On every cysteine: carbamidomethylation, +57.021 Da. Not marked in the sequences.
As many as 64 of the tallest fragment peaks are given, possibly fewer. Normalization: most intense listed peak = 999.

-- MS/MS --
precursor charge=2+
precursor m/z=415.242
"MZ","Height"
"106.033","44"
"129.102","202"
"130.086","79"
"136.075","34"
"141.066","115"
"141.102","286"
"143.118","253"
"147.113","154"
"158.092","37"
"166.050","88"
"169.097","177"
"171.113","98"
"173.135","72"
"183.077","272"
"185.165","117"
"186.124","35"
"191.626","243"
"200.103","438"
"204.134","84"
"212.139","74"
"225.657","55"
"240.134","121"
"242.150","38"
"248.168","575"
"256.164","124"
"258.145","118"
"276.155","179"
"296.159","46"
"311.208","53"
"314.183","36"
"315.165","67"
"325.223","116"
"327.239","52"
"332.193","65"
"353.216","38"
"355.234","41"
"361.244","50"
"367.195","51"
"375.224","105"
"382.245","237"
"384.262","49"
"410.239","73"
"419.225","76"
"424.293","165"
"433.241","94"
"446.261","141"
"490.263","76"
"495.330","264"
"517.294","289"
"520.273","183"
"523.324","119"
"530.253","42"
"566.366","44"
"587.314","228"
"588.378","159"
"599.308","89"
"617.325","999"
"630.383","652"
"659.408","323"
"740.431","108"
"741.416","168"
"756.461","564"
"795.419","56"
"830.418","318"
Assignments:
| m/z | ion |
|---|---|
| 147.113 | y1 +K |
| 276.155 | y2 +E |
| 375.224 | y3 +V |
| 446.261 | y4 +A |
| 517.294 | y5 +A |
| 630.383 | y6 +L |
| 200.103 | b2 +AQ |
| 129.102 | y1-H2O |
| 130.086 | y1-NH3 |
| 258.145 | y2-H2O |
| 740.431 | y7-H2O |
| 741.416 | y7-NH3 |
| 183.077 | b2-NH3 |
| 296.159 | b3-NH3 |
| 367.195 | b4-NH3 |
| 242.150 | internal-AAV |
| 256.164 | internal-LAA |
| 355.234 | internal-LAAV |
Ranked matches: {"AQLAAVEK": "almost certain"}
Share of listed intensity explained: 31%
Bond coverage: 6 of 7
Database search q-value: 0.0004
Order not fixed by the main ion series: A1-Q2

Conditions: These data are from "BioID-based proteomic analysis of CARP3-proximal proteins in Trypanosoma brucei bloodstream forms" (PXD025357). The sample originates from Trypanosoma brucei. For digestion, trypsin was used. Source instrument: Q Exactive. Peaks come from MaxQuant's processed lists, in which most multiply charged fragments are given as 1+.